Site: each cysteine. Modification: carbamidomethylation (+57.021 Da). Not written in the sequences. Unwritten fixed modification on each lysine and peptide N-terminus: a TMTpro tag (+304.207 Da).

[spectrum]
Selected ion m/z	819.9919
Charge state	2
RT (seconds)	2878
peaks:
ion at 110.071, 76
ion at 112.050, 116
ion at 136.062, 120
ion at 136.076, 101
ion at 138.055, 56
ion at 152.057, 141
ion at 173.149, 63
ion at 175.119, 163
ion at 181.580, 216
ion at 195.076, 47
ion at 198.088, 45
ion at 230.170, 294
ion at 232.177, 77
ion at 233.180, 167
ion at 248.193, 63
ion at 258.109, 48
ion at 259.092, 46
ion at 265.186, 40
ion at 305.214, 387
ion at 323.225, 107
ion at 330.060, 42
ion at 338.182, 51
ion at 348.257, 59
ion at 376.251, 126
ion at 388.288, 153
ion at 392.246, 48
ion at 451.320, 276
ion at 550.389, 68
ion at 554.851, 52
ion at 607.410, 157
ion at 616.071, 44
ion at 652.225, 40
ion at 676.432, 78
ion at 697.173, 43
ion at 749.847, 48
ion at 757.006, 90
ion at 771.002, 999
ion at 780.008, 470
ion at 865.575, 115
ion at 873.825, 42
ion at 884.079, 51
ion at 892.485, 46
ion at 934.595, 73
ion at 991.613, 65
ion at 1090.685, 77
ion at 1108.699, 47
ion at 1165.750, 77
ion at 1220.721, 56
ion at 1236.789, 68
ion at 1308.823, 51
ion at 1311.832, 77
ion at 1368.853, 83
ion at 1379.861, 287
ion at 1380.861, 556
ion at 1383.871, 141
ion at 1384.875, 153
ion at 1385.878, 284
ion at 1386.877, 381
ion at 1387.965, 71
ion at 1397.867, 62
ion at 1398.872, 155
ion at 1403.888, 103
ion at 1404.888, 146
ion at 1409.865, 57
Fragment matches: y1 +K at 451.320, y2 +V at 550.389, y3 +G at 607.410, b1 +A at 376.251, b3 +GK at 865.575, y4-H3PO4 at 676.432, y6-H3PO4 at 1165.750, b4-H3PO4 at 934.595, b5-H3PO4 at 991.613, b6-H3PO4 at 1090.685, a1 at 348.257, prec-H3PO4++ at 771.002, tag ion at 305.214
Best hit: AGKS(ph)GVK, probability 99%
Modified residues: phosphorylation on S4
Formula: C51[13C]21H127N12[15N]6O21P
Calculated mass: 1637.9687 Da
Intensity explained: 30%
Species: Homo sapiens
Observed mass: 1637.969 Da
Residues whose order the peaks leave open: G2-K3

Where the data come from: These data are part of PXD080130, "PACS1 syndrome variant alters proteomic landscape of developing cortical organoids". Taxonomy: Homo sapiens. Recorded for this sample: material: cortical organoids. Proteins were proteolysed with trypsin. Which instrument and fragmentation? Orbitrap Fusion Lumos and HCD.